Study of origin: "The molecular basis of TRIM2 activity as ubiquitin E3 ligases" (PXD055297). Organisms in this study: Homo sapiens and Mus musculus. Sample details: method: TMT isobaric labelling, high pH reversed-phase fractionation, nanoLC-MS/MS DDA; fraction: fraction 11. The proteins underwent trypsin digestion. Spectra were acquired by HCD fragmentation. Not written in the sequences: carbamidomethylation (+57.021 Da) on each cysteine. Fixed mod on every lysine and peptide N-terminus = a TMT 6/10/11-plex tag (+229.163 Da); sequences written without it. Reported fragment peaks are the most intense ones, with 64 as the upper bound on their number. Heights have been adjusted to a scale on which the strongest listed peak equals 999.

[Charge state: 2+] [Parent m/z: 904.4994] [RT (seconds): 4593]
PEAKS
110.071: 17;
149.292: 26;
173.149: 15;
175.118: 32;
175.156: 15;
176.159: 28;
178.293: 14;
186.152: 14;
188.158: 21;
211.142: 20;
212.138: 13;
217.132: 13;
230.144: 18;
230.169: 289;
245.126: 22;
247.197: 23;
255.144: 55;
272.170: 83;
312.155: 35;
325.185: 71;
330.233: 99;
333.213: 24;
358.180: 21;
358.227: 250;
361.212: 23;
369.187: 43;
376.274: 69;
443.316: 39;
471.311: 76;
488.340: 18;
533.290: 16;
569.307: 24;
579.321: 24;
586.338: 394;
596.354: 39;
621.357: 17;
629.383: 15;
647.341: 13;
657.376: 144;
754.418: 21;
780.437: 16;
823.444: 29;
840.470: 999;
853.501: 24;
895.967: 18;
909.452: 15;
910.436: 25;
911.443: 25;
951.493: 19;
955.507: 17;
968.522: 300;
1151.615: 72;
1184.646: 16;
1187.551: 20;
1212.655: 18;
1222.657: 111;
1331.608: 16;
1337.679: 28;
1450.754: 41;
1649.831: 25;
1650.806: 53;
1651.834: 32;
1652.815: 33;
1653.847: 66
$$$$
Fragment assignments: 175.12 -> y1 +R; 272.17 -> y2 +P; 596.35 -> y5 +PLN; 840.47 -> y7 +PF; 955.51 -> y8 +D; 1151.62 -> y10 +PV; 1222.66 -> y11 +A; 1337.68 -> y12 +D; 1450.75 -> y13 +I; 358.23 -> b1 +Q; 471.31 -> b2 +I; 586.34 -> b3 +D; 657.38 -> b4 +A; 754.42 -> b5 +P; 853.50 -> b6 +V; 968.52 -> b7 +D; 1212.66 -> b9 +PF; 255.14 -> y2-NH3; 369.19 -> y3-NH3; 579.32 -> y5-NH3; 823.44 -> y7-NH3; 569.31 -> b3-NH3; 951.49 -> b7-NH3; 330.23 -> a1; 443.32 -> a2; 629.38 -> a4; 1184.65 -> a9; 211.14 -> int(PL); 217.13 -> int(PF-CO); 245.13 -> int(PF); 312.16 -> int(PVD); 325.19 -> int(PLN); 230.17 -> tag ion
Interpretation: QIDAPVDPFPLNPR (0.99)
Formula: C80[13C]4H131N20[15N]O23; Calculated monoisotopic mass: 1806.9831 Da; Explained intensity: 82%; Bonds covered: 10 of 13; Protein: Pre-rRNA-processing protein TSR1 homolog (Tsr1, Q5SWD9); Measured neutral mass: 1806.984 Da; Cleavage: one end was not made by the enzyme